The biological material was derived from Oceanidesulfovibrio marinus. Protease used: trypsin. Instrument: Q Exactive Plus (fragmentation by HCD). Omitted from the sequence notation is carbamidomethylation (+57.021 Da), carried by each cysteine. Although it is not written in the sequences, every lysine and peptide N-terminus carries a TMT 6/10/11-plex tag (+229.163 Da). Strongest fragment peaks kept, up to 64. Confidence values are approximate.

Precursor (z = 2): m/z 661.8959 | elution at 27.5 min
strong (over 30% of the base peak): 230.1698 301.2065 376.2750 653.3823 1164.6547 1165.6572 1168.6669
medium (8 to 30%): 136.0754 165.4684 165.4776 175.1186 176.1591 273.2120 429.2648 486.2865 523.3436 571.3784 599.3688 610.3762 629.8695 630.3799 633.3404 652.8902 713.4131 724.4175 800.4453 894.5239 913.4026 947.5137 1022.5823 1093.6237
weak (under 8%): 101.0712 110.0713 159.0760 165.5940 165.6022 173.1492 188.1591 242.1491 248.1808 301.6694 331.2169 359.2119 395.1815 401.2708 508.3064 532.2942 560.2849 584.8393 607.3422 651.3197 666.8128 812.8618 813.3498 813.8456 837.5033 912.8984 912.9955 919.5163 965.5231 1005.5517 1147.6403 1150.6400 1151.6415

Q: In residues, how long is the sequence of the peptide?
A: Length: 8 residues.

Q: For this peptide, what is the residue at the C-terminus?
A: K (lysine).

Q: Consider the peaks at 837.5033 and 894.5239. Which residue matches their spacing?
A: Spacing 57.0206 -> glycine (G), residue mass 57.0215.

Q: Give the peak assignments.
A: 230.1698 is intact tag, 301.2065 is b1, 376.2750 is y1, 653.3823 is precursor-NH3++, 724.4175 is y4, 429.2648 is b2, 894.5239 is y6, 273.2120 is a1, 599.3688 is b4, 1022.5823 is y7, 610.3762 is y3, 486.2865 is b3, 652.8902 is precursor-H2O++, 523.3436 is y2, 713.4131 is b5, 571.3784 is a4, 800.4453 is b6, 947.5137 is b7, 837.5033 is y5, 919.5163 is a7, 401.2708 is a2, 1005.5517 is y7-NH3, 101.0712 is Imm-Q

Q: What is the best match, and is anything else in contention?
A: {"AQGINSFK": 0.99}

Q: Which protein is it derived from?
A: Radical SAM protein (E8L03_05555, A0ABX6NEE4), residues 184 to 191; number of other genes with the same peptide: 1.

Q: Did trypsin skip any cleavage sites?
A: Zero.